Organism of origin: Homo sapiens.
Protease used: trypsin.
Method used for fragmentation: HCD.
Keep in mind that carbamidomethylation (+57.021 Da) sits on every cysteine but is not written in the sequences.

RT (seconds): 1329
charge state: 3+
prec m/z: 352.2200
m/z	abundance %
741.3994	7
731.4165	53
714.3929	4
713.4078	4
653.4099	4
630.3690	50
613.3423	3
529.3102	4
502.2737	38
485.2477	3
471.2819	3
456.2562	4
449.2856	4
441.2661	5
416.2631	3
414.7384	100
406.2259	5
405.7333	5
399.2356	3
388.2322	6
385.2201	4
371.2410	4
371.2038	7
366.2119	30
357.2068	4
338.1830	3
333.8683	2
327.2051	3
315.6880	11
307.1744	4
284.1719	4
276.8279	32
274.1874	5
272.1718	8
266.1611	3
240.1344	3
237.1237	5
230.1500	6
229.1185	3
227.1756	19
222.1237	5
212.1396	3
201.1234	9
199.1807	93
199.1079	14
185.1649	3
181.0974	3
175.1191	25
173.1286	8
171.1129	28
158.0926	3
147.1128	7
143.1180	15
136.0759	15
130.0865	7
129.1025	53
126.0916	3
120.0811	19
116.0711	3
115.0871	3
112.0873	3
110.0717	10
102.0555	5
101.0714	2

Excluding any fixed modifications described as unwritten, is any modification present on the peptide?
No, none.

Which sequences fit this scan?
- LLPTKNNVR	highly likely

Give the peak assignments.
y1 +R	175.1191
y2 +V	274.1874
y3 +N	388.2322
y4 +N	502.2737
y5 +K	630.3690
y5^2	315.6880
y6 +T	731.4165
y6^2	366.2119
y7^2 +P	414.7384
y7^3	276.8279
y8^2 +L	471.2819
b2 +LL	227.1756
y1-NH3	158.0926
y3-NH3	371.2038
y4-NH3	485.2477
y5-NH3	613.3423
y5-NH3^2	307.1744
y6-H2O	713.4078
y6-NH3	714.3929
y6-H2O^2	357.2068
y7-H2O^2	405.7333
y7-NH3^2	406.2259
a2	199.1807
internal PT-CO	171.1129
internal PT-H2O	181.0974
internal PT	199.1079
internal TK-H2O	212.1396
internal TK	230.1500
internal PTK	327.2051
internal KNNV	456.2562
immonium R-NH3	112.0873